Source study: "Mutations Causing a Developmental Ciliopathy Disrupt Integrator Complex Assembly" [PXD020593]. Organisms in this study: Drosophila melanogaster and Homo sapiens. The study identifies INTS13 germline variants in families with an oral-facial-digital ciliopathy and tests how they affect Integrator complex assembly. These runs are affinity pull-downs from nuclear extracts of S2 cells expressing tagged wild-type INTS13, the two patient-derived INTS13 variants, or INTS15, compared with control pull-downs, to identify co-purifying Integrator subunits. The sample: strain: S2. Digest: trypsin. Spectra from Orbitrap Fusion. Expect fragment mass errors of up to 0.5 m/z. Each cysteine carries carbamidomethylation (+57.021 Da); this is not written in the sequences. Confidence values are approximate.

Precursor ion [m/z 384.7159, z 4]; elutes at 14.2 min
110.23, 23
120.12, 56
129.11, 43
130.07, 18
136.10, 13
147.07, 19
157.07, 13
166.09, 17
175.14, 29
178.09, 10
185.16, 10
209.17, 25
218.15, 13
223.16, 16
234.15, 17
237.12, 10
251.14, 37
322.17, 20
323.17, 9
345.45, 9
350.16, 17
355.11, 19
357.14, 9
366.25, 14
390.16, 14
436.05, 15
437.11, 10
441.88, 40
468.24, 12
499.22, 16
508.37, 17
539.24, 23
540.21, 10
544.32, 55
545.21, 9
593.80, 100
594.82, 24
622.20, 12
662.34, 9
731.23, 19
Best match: VLHVAERPPFSQR
Probability correct: 99%
Formula: C69H110N22O18
Precursor error: -1.5 ppm
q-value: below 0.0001
Observed mass: 1534.834 Da
Stretches of unproven order: V1-L2, A5-R7, P8-F10, S11-Q12
Fragment annotation:
110.23, 23 <?>
120.12, 56 <Imm-F>
129.11, 43 <?>
130.07, 18 <?>
136.10, 13 <?>
147.07, 19 <?>
157.07, 13 <y1-H2O>
166.09, 17 <?>
175.14, 29 <y1>
178.09, 10 <?>
185.16, 10 <a2>
209.17, 25 <?>
218.15, 13 <?>
223.16, 16 <?>
234.15, 17 <?>
237.12, 10 <?>
251.14, 37 <?>
322.17, 20 <a3>
323.17, 9 <?>
345.45, 9 <?>
350.16, 17 <b3>
355.11, 19 <?>
357.14, 9 <?>
366.25, 14 <y6²⁺>
390.16, 14 <y3>
436.05, 15 <?>
437.11, 10 <?>
441.88, 40 <y11³⁺>
468.24, 12 <?>
499.22, 16 <?>
508.37, 17 <?>
539.24, 23 <?>
540.21, 10 <?>
544.32, 55 <y9²⁺>
545.21, 9 <?>
593.80, 100 <y10²⁺>
594.82, 24 <?>
622.20, 12 <?>
662.34, 9 <y11²⁺>
731.23, 19 <y6>